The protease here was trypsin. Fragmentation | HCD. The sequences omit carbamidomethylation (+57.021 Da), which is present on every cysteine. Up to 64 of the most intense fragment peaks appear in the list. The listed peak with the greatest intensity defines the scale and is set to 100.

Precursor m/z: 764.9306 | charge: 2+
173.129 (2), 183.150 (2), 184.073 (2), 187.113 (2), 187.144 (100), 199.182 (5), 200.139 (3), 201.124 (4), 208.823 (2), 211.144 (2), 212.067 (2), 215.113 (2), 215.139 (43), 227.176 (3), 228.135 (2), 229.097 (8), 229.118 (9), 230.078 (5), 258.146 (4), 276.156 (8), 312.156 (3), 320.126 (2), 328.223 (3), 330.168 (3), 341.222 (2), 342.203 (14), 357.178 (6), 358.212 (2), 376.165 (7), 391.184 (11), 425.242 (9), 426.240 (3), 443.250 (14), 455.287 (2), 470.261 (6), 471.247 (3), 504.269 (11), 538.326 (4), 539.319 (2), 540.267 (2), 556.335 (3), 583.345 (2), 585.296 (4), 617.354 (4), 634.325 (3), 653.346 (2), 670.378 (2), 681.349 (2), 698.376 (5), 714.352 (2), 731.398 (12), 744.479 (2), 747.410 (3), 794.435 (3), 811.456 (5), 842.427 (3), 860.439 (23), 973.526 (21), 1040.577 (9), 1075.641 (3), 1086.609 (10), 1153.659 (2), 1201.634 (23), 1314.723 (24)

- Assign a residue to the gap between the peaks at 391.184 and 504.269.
  The two peaks differ by 113.085; this matches leucine or isoleucine (L/I), residue mass 113.084.

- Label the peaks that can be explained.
  276.156 (y2+), 391.184 (y3+), 504.269 (y4+), 617.354 (y5+), 731.398 (y6+), 860.439 (y7+), 973.526 (y8+), 1086.609 (y9+), 1201.634 (y10+), 1314.723 (y11+), 215.139 (b2+), 328.223 (b3+), 443.250 (b4+), 556.335 (b5+), 258.146 (y2-H2O+), 842.427 (y7-H2O+), 425.242 (b4-H2O+), 538.326 (b5-H2O+), 187.144 (a2+), 199.182 (int II-CO), 200.139 (int NI-CO), 201.124 (int ID-CO), 227.176 (int II), 228.135 (int NI), 229.118 (int ID), 341.222 (int NII), 342.203 (int IID), 357.178 (int IEN), 455.287 (int IIDL), 470.261 (int LIEN), 471.247 (int DLIE)

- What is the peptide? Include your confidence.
  TIIDLIENIIDEK [confident]

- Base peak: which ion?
  The peak at m/z 187.144 is assigned to a2+, which represents the first 2 residues (TI), charge 1+, minus CO.

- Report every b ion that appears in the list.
  b2, b3, b4 and b5.